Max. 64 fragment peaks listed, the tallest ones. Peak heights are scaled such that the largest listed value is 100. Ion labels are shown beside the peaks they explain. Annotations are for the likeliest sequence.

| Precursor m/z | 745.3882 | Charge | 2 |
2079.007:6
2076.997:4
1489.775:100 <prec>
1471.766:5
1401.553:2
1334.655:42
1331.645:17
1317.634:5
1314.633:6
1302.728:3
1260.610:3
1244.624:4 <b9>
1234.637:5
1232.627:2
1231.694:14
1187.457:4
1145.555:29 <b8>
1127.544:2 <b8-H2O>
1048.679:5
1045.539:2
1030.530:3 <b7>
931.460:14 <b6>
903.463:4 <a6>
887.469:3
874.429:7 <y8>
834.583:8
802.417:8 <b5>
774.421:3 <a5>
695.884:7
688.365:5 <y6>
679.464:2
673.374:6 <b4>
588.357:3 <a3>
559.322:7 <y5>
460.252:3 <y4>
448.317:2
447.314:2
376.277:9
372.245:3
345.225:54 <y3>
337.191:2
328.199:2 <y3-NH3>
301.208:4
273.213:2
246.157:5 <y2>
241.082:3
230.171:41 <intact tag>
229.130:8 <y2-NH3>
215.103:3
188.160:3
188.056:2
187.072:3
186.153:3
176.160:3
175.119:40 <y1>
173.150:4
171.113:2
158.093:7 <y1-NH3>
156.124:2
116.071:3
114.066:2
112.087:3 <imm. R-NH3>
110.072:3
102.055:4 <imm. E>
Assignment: [TMT6plex]-SAK[Succinyl]GEEVDVAR - very likely, 85%
PTMs: a TMT 6/10/11-plex tag on the N-terminus and succinylation on K3 | Molecular formula: C59[13C]4H105N16[15N]O24 | Intensity explained: 64% | Cleavages seen: 8 of 10 | Protein: N(G),N(G)-dimethylarginine dimethylaminohydrolase 1 (DDAH1, O94760) | Location: 32-42 | Organism: Homo sapiens | Observed mass: 1488.762 Da | Residues whose order the peaks leave open: S1-K3

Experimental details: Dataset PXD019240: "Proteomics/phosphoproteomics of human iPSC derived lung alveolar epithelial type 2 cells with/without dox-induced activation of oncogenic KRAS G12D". Species of origin: Homo sapiens. Experimental condition: strain: iPSC line with NKX2-1 GFP and SFTPC tdTomato reporters; material: iPSC-derived alveolar epithelial type 2 cells; genotype: doxycycline-inducible KRAS G12D in AAVS1; extract: whole proteome; tmt mix: doxycycline vs vehicle. Protease: trypsin. The spectra were recorded on Q Exactive HF-X. Note that fragments of known charge are reported as if singly charged.